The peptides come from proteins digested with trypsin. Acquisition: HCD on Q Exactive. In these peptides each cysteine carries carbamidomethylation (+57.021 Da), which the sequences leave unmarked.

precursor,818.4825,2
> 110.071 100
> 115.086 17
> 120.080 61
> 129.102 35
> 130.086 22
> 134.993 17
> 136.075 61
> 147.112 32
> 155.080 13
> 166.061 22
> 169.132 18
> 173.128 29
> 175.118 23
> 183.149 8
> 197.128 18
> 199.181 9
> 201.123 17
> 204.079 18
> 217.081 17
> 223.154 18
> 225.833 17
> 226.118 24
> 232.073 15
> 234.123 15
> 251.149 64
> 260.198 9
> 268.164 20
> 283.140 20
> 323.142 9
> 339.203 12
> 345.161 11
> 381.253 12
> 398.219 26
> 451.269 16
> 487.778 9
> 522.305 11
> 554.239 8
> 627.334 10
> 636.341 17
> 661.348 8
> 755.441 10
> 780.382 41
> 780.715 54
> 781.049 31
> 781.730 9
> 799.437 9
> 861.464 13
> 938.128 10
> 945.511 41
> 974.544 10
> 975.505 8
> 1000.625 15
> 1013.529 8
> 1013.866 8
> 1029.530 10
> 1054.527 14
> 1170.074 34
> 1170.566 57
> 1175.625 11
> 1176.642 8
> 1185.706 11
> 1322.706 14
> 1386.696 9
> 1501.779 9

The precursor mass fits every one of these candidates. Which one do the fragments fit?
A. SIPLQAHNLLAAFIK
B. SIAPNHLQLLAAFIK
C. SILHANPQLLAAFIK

Option C. Matched b and y ions: 6 for A, 6 for B and 11 for C.

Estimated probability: 99%
Ions assigned:
110.07  Imm-H
120.08  Imm-F
129.10  y1-H2O
130.09  y1-NH3
147.11  y1
173.13  a2
201.12  b2
260.20  y2
283.14  int(ANP)
339.20  int(PQL)
451.27  b4
487.78  b9(2+)
522.31  b5
636.34  b6
861.46  b8
974.54  b9
1000.63  y9
1185.71  y11